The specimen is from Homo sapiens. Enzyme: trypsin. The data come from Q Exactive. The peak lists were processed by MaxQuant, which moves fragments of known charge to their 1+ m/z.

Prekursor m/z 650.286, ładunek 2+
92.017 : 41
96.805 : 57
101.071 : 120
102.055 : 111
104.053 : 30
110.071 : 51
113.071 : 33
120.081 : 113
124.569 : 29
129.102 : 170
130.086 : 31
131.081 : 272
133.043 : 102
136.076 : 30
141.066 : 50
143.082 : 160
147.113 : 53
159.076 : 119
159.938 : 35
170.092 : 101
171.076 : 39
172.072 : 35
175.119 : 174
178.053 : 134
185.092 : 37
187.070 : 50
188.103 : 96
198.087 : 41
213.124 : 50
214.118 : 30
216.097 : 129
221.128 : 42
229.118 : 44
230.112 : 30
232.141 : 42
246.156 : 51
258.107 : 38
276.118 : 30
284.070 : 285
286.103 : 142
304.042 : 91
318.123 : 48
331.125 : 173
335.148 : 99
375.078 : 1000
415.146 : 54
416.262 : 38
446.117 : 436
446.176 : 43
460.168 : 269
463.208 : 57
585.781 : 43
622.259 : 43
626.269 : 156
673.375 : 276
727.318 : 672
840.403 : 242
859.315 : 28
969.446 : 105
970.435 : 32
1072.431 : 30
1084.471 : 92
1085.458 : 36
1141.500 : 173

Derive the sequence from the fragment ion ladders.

The precursor is at m/z 650.286, its charge is 2+, and its neutral mass is 1298.557 Da.

Start at 19.018 (water plus a proton) and follow the y series from the C-terminus:
y1 175.119: +156.101 = R
y2 335.148: +160.029 = C(+57.02)
y3 463.208: +128.060 = Q
y4 626.269: +163.061 = Y
y5 727.318: +101.049 = T
y6 840.403: +113.085 = L/I
y7 969.446: +129.043 = E
y8 1084.471: +115.025 = D
y9 1141.500: +57.029 = G
MH+ minus the last y ion: 158.06 = T with the terminal +57.02

We read the b series from the N-terminus, starting from a proton (1.007):
b1 159.076: +158.069 = T with the terminal +57.02
b2 216.097: +57.021 = G
b3 331.125: +115.028 = D
b4 460.168: +129.043 = E

Answer: the peptide is [Carbamidomethyl]-TGDEITYQC[Carbamidomethyl]R, with calculated mass 1298.556 Da. The ladders do not distinguish L from I.

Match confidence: 0.85
Ions assigned: 175.119: y1, 335.148: y2, 463.208: y3, 626.269: y4, 727.318: y5, 840.403: y6, 969.446: y7, 1084.471: y8, 1141.500: y9, 159.076: b1, 216.097: b2, 331.125: b3, 460.168: b4, 318.123: y2-NH3, 198.087: b2-H2O, 131.081: a1, 188.103: a2, 101.071: Q immonium, 102.055: E immonium, 133.043: C(cam) immonium, 136.076: Y immonium